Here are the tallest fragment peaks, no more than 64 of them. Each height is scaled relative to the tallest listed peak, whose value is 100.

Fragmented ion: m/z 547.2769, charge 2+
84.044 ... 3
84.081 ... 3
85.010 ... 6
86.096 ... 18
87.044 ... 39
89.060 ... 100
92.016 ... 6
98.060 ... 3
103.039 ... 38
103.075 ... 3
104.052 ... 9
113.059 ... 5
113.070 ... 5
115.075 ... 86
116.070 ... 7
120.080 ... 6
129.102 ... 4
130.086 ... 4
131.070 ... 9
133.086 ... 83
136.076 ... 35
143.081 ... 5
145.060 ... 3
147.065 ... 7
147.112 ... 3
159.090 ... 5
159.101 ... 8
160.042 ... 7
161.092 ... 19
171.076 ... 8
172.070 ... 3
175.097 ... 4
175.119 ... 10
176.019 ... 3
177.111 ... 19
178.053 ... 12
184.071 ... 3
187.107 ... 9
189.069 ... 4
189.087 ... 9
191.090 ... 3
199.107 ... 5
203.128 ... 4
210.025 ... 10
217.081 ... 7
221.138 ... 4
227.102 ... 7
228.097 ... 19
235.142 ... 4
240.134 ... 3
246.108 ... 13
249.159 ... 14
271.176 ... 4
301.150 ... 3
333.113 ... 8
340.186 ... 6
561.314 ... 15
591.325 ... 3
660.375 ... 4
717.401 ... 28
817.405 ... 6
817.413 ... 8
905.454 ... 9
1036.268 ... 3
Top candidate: TSGMGVSWIR (confidence 0.99)
Mods: none | Chemical formula: C47H76N14O14S | Calculated mass: 1092.5386 Da | Precursor mass error: +0.6 ppm | Cleavages seen: 5 of 9 | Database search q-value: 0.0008 | Measured neutral mass: 1092.539 Da | Cleavage: one end was not made by the enzyme | Residues the ladder does not order: T1-S2, G5-V6, S7-I9
Interpreted peaks: {"717.40": "y6", "161.09": "a2", "228.10": "b3-H2O", "86.10": "imm L/I", "561.31": "y4", "246.11": "b3", "175.12": "y1", "104.05": "imm M", "189.09": "b2", "171.08": "b2-H2O", "159.09": "imm W", "271.18": "y2-NH3"}

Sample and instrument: Sample origin: Mus musculus. Sample conditions: strain: C57BL/6J; material: testis; time: 8 weeks of age; extract: calmodulin immunoprecipitation eluate. Proteins were digested with trypsin. For these measurements the instrument was Q Exactive HF. These are deconvoluted peaks, so an ion of higher charge, the precursor included, can appear at its 1+ m/z.